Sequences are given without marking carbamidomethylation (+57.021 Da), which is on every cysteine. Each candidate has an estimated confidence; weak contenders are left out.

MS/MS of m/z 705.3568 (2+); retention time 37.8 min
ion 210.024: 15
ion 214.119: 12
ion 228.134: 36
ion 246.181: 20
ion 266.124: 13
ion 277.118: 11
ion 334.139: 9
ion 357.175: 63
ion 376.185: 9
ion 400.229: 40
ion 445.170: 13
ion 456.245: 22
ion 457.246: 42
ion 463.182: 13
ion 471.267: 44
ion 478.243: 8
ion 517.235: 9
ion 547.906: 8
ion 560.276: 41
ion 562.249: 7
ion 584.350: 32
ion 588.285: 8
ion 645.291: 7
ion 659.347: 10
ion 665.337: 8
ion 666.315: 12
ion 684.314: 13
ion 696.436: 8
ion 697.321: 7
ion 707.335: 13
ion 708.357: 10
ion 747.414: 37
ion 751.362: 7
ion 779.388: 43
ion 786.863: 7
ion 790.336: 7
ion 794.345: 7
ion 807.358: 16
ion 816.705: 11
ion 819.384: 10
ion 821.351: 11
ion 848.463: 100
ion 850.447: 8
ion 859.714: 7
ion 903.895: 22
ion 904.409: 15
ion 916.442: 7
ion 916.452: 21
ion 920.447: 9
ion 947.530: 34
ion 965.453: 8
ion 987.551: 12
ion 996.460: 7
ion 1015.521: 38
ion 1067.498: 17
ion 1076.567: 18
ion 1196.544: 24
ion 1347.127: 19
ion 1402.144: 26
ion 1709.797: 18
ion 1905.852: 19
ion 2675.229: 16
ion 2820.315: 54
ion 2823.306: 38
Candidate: EGFEVTYLAPQR [0.99]
Error: +0.3 ppm
Explained intensity: 29%
Backbone bonds with an ion: 7 of 11
Peak assignments:
ion 210.024: 15 ?
ion 214.119: 12 ?
ion 228.134: 36 ?
ion 246.181: 20 ?
ion 266.124: 13 ?
ion 277.118: 11 ?
ion 334.139: 9 b3
ion 357.175: 63 ?
ion 376.185: 9 internal-FEV
ion 400.229: 40 y3
ion 445.170: 13 b4-H2O
ion 456.245: 22 ?
ion 457.246: 42 ?
ion 463.182: 13 b4
ion 471.267: 44 y4
ion 478.243: 8 ?
ion 517.235: 9 ?
ion 547.906: 8 ?
ion 560.276: 41 ?
ion 562.249: 7 b5
ion 584.350: 32 y5
ion 588.285: 8 ?
ion 645.291: 7 b6-H2O
ion 659.347: 10 ?
ion 665.337: 8 ?
ion 666.315: 12 ?
ion 684.314: 13 ?
ion 696.436: 8 ?
ion 697.321: 7 ?
ion 707.335: 13 ?
ion 708.357: 10 ?
ion 747.414: 37 y6
ion 751.362: 7 ?
ion 779.388: 43 ?
ion 786.863: 7 ?
ion 790.336: 7 ?
ion 794.345: 7 ?
ion 807.358: 16 ?
ion 816.705: 11 ?
ion 819.384: 10 ?
ion 821.351: 11 ?
ion 848.463: 100 y7
ion 850.447: 8 ?
ion 859.714: 7 ?
ion 903.895: 22 ?
ion 904.409: 15 ?
ion 916.442: 7 ?
ion 916.452: 21 ?
ion 920.447: 9 ?
ion 947.530: 34 y8
ion 965.453: 8 ?
ion 987.551: 12 ?
ion 996.460: 7 ?
ion 1015.521: 38 ?
ion 1067.498: 17 ?
ion 1076.567: 18 y9
ion 1196.544: 24 ?
ion 1347.127: 19 ?
ion 1402.144: 26 ?
ion 1709.797: 18 ?
ion 1905.852: 19 ?
ion 2675.229: 16 ?
ion 2820.315: 54 ?
ion 2823.306: 38 ?
Likely co-fragmented peptide: AGHTAQVNWFHAAENGDVHAFADEVK/4 at m/z 706.08, with 246.181 [y2]; 266.124 [b3]; 665.337 [b7]; 708.357 [y6]; 779.388 [y7]; 916.452 [y8]; 965.453 [b9]; 1015.521 [y9]; 1709.797 [y16]; 1905.852 [b18]

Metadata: Tagged SARS-CoV-2 proteins expressed in human cells, affinity purified with interacting host proteins, digested and analysed by LC-MS/MS on a Q Exactive Plus; results processed with MaxQuant. The digest was prepared with trypsin. What were the spectra measured on? Q Exactive Plus.